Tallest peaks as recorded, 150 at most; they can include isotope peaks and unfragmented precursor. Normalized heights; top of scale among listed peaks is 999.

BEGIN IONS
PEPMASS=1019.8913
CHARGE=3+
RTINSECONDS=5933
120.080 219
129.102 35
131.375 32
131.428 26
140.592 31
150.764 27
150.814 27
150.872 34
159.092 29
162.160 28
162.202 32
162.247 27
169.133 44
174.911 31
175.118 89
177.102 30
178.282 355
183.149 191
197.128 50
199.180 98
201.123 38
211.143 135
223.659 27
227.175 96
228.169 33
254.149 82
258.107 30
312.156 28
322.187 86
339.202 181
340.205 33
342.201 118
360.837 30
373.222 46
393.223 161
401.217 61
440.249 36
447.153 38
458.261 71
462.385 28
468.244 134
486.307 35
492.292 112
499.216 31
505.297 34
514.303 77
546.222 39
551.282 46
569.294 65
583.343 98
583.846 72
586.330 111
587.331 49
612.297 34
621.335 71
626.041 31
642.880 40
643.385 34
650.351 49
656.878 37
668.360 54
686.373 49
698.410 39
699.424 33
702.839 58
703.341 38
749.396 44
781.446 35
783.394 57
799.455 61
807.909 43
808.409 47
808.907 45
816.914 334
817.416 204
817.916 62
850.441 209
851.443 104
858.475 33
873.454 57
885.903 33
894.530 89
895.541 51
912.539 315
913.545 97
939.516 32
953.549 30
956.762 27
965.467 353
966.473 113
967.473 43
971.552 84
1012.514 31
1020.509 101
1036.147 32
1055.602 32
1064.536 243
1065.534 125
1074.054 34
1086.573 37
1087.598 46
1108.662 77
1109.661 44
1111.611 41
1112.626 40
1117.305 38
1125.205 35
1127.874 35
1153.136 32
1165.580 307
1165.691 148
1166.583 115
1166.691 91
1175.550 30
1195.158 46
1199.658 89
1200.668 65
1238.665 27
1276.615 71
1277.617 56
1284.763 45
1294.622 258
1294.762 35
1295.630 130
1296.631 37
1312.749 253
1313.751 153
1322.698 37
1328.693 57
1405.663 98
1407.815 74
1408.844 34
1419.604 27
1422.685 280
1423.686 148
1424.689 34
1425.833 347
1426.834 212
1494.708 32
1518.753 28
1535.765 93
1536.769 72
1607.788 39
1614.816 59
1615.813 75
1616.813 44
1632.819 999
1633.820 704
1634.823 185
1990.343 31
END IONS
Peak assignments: [(175.118, "y1"), (322.187, "y2"), (393.223, "y3"), (492.292, "y4"), (621.335, "y5"), (749.396, "y6"), (850.441, "y7"), (965.467, "y8"), (1064.536, "y9"), (1165.580, "y10"), (1294.622, "y11"), (1422.685, "y12"), (1535.765, "y13"), (1632.819, "y14"), (816.914, "y14^2"), (873.454, "y15^2"), (227.175, "b2"), (342.201, "b3"), (698.410, "b6"), (799.455, "b7"), (912.539, "b8"), (505.297, "b9^2"), (1108.662, "b10"), (1165.691, "b11"), (583.343, "b11^2"), (1312.749, "b12"), (656.878, "b12^2"), (1425.833, "b13"), (1276.615, "y11-H2O"), (1405.663, "y12-NH3"), (702.839, "y12-H2O^2"), (1518.753, "y13-NH3"), (1614.816, "y14-H2O"), (807.909, "y14-H2O^2"), (781.446, "b7-H2O"), (894.530, "b8-H2O"), (1407.815, "b13-H2O"), (199.180, "a2"), (1284.763, "a12"), (169.133, "internal PV-CO"), (183.149, "internal LP-CO"), (197.128, "internal PV"), (201.123, "internal TV"), (211.143, "internal LP"), (254.149, "internal PVG"), (258.107, "internal QE"), (339.202, "internal PIQ"), (401.217, "internal PVGF"), (458.261, "internal IKDT"), (468.244, "internal PIQE"), (514.303, "internal PVGFI"), (569.294, "internal PIQET"), (668.360, "internal PIQETV"), (120.080, "Imm-F"), (340.205, "internal PIQ isotope"), (583.846, "b11^2 isotope"), (703.341, "y12-H2O^2 isotope"), (808.409, "y14-H2O^2 isotope"), (808.907, "y14-H2O^2 2nd isotope"), (817.416, "y14^2 isotope"), (817.916, "y14^2 2nd isotope"), (851.443, "y7 isotope"), (913.545, "b8 isotope"), (966.473, "y8 isotope"), (967.473, "y8 2nd isotope"), (1065.534, "y9 isotope"), (1109.661, "b10 isotope"), (1166.583, "y10 isotope"), (1166.691, "b11 isotope"), (1277.617, "y11-H2O isotope"), (1295.630, "y11 isotope"), (1296.631, "y11 2nd isotope"), (1313.751, "b12 isotope"), (1423.686, "y12 isotope"), (1424.689, "y12 2nd isotope"), (1426.834, "b13 isotope"), (1536.769, "y13 isotope"), (1615.813, "y14-H2O isotope"), (1616.813, "y14-H2O 2nd isotope"), (1633.820, "y14 isotope"), (1634.823, "y14 2nd isotope")]
Plausible peptides:
- LIDIKDTLPVGFIPIQETVDTQEVAFR (high, 99%)
Modifications: none | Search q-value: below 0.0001 | Protein's organism: Homo sapiens

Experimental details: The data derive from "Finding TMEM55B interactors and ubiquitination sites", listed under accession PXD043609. Organism(s): Homo sapiens. enzyme=trypsin. Instrument: Orbitrap Fusion Lumos, HCD.